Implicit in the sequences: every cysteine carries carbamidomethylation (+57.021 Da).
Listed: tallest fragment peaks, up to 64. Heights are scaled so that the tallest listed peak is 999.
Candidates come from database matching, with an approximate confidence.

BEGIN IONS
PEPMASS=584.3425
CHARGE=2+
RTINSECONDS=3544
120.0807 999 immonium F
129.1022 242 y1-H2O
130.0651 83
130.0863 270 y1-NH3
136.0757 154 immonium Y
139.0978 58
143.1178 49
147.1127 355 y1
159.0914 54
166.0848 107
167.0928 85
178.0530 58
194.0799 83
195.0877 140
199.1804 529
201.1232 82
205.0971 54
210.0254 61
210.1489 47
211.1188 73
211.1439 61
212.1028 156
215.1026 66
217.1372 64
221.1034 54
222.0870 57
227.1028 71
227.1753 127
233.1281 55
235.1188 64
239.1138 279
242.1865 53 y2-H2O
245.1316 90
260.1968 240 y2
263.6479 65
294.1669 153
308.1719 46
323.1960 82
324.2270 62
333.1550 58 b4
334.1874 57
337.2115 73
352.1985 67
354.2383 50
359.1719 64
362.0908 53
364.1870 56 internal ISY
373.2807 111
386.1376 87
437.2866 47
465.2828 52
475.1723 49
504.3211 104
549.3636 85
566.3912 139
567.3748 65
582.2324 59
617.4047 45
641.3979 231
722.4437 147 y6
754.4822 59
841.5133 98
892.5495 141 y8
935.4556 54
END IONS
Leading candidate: GAFGISYIVLK (0.98)
Molecular formula: C57H90N12O14; Error: +0.4 ppm; Explained intensity: 36%; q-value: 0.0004; From protein: Ovochymase-1 (OVCH1, Q7RTY7); Organism: Homo sapiens; Neutral mass: 1166.670 Da; Residues the ladder does not order: G1-F3, S6-V9

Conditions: The sample was prepared from Homo sapiens. Recorded for this sample: material: oocyte (single cell); time: germinal vesicle stage; treatment: none (immature). The peptides come from proteins digested with trypsin. Acquisition details: instrument Q Exactive HF, fragmentation HCD.